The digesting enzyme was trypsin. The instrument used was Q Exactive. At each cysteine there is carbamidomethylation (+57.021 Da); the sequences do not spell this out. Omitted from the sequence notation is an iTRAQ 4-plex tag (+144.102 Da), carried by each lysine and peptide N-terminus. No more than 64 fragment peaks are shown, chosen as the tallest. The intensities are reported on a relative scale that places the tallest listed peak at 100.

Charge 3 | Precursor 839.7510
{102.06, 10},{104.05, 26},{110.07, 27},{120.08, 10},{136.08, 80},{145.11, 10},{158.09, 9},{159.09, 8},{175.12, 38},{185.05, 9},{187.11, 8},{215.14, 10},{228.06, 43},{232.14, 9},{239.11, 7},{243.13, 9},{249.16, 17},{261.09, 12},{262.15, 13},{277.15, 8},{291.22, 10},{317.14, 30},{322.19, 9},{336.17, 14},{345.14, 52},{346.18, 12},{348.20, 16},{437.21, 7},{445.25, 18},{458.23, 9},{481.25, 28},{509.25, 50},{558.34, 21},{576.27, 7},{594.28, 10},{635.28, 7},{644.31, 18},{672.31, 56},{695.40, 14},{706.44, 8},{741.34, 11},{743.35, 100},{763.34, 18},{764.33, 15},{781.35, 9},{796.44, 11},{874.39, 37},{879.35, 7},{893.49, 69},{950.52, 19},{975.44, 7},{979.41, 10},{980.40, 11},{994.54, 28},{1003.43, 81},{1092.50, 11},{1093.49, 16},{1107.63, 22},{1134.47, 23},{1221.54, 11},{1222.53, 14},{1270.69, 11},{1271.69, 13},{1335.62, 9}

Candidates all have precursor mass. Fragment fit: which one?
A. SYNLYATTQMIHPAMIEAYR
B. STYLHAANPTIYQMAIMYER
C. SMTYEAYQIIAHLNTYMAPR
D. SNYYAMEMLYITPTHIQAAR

D, that is, SNYYAMEMLYITPTHIQAAR. The matched b and y ions number 3 for A, 2 for B, 2 for C and 18 for D.

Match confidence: firm
Annotation:
ion	m/z
b5	743.35
b7	1003.43
imm Y	136.08
y8	893.49
b4	672.31
b3	509.25
y1	175.12
b6	874.39
a3	481.25
y9	994.54
imm H	110.07
imm M	104.05
b8	1134.47
y10	1107.63
y5	558.34
a4	644.31
y4	445.25
int LY-28	249.16
y6(2+)	348.20
y6	695.40
int PTH	336.17
y11 isotope	1271.69
int ME	261.09
b2	346.18
y7	796.44
y11	1270.69
tag ion	145.11
imm E	102.06
int IT	215.14
y1-17	158.09
b1	232.14
int LY	277.15
a7	975.44
int TH	239.11
int TPTH	437.21